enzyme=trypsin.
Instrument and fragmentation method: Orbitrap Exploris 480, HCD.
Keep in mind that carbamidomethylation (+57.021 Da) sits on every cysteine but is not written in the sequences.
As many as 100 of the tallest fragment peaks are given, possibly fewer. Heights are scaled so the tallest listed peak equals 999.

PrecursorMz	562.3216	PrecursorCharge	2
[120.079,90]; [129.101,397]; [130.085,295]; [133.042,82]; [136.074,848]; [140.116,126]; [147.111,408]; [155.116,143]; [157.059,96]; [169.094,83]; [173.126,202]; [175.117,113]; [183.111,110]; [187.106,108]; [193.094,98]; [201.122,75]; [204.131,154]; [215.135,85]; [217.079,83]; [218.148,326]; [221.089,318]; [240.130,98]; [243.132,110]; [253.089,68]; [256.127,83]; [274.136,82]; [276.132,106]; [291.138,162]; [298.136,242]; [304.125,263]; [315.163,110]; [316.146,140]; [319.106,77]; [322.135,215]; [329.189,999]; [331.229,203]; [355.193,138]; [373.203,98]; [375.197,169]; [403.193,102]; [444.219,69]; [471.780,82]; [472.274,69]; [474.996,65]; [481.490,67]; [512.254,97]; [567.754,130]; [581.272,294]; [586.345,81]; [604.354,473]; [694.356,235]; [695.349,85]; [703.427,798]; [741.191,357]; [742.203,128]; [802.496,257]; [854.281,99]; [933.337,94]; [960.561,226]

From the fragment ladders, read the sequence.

The precursor appears at m/z 562.3216 with charge 2+; its neutral mass is 1122.629 Da.

Beginning at water plus a proton (19.018), read the y ions from the C-terminus:
y1 147.111: +128.093 = K
y2 218.148: +71.037 = A
y3 331.229: +113.081 = L/I
y ion 604.354: +273.125 = a gap consistent with C(+57.02) + L/I, or S + W
y ion 703.427: +99.073 = V
y ion 802.496: +99.069 = V
y ion 960.561: +158.065 = a gap consistent with A + S, or G + T
From the final y ion to the whole peptide (MH+): 163.07 = Y

The b-ion series, read from the N-terminus, with a start of 1.007 (one proton):
b2 221.089: +220.082 = a gap consistent with G + Y
b3 322.135: +101.046 = T

Between the cleavages of b 221.089 and y 960.561, by the precursor mass: 57.01 = G

These singly charged ions give only part of the sequence: YGTVV(273.125 Da)LAK. Read L as L or I.

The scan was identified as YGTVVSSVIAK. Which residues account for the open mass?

SSV weighs 273.132, for the gap of 273.125.
Total: 1122.628 Da calculated, 1122.629 Da from the precursor.

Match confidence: 99%
Fragment matches:
| m/z | ion |
|---|---|
| 129.101 | y1-H2O |
| 130.085 | y1-NH3 |
| 136.074 | Imm-Y |
| 147.111 | y1 |
| 169.094 | internal-VS-H2O |
| 187.106 | internal-VS |
| 193.094 | a2 |
| 201.122 | y2-NH3 |
| 218.148 | y2 |
| 221.089 | b2 |
| 256.127 | internal-VSS-H2O |
| 274.136 | internal-VSS |
| 304.125 | b3-H2O |
| 322.135 | b3 |
| 331.229 | y3 |
| 373.203 | internal-VVSS |
| 403.193 | b4-H2O |
| 471.780 | y10-H2O^2+ |
| 472.274 | y10-NH3^2+ |
| 586.345 | y6-H2O |
| 604.354 | y6 |
| 703.427 | y7 |
| 802.496 | y8 |
| 960.561 | y10 |